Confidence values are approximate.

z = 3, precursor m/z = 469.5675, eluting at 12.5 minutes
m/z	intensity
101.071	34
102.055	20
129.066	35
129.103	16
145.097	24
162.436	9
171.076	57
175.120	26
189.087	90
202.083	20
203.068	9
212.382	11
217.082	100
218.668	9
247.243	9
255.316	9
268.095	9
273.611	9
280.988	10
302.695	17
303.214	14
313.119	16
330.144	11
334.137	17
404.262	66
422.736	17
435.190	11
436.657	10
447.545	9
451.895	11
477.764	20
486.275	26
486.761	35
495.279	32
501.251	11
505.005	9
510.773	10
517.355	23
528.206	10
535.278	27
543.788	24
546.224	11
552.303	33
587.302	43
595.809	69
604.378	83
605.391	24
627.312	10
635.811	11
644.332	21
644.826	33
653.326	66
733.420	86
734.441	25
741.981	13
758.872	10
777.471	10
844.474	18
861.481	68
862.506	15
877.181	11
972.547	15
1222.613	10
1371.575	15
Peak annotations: {"175.120": "y1", "303.214": "y2", "404.262": "y3", "517.355": "y4", "604.378": "y5", "302.695": "y5^2", "733.420": "y6", "861.481": "y7", "495.279": "y8^2", "552.303": "y9^2", "595.809": "y10^2", "653.326": "y11^2", "217.082": "b2", "546.224": "b5", "422.736": "y7-NH3^2", "486.275": "y8-H2O^2", "486.761": "y8-NH3^2", "543.788": "y9-NH3^2", "587.302": "y10-NH3^2", "528.206": "b5-H2O", "189.087": "a2", "202.083": "internal SN", "203.068": "internal DS", "330.144": "internal SNQ", "101.071": "immonium Q", "102.055": "immonium E"}
Sequence: TDSNQQESITKR
Conf.: secure, 99%
Theoretical neutral mass: 1405.6797 Da
Precursor mass error: +0.7 ppm
Share of listed intensity explained: 63%
Protein: SPARC-like protein 1 (SPARCL1, Q14515)
Organism: Homo sapiens
Precursor neutral mass: 1405.681 Da

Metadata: Derived from Homo sapiens. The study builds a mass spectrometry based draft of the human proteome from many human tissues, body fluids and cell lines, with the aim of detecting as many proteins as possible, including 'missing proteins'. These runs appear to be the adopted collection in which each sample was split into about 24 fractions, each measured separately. These are HCD spectra.